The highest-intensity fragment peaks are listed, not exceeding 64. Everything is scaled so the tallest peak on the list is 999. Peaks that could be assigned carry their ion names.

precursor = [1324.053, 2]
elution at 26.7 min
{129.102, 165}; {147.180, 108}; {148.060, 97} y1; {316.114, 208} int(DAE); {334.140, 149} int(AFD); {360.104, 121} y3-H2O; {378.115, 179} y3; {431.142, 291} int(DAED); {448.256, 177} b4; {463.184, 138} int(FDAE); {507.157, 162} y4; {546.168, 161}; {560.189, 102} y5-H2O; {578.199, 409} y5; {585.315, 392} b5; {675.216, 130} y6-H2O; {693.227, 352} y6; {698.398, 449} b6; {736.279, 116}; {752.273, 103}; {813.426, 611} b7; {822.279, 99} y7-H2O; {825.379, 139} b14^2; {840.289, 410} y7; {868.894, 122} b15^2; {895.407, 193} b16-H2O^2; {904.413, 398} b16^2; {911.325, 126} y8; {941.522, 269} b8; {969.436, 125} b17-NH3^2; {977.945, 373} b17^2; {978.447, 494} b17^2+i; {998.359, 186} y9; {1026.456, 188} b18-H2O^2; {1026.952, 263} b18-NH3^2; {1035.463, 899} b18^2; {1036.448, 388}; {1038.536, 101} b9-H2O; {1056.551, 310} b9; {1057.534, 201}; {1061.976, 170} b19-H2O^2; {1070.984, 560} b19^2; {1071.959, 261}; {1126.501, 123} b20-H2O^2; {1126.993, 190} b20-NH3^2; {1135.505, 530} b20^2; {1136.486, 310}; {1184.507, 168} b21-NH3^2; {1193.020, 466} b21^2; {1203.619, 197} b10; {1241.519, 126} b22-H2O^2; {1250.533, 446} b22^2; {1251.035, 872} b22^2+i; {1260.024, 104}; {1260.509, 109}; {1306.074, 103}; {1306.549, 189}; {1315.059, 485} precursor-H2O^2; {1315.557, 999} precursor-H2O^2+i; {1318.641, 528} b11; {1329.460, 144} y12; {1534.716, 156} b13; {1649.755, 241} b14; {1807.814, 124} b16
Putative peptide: KFTAHLDKDFDSEDSAFDAEDDE (confidence 0.99)
Mods: none | Elemental formula: C113H159N27O47 | Share of listed intensity explained: 87% | Backbone bonds with an ion: 18 of 22 | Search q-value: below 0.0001 | Source protein: Translation initiation factor IF-3 (infC, B2UMJ5) | Precursor neutral mass: 2646.091 Da | Order not shown by the fragments: K1-A4, S12-E13

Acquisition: The material is from Akkermansia muciniphila ATCC BAA-835. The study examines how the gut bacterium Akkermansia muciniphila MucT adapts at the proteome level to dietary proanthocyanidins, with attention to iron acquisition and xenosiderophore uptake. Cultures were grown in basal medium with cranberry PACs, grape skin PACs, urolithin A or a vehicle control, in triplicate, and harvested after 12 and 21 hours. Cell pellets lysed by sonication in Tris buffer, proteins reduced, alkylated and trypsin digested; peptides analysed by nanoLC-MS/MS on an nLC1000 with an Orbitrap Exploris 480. The enzyme used for digestion was trypsin. These are HCD spectra acquired on Orbitrap Exploris 480.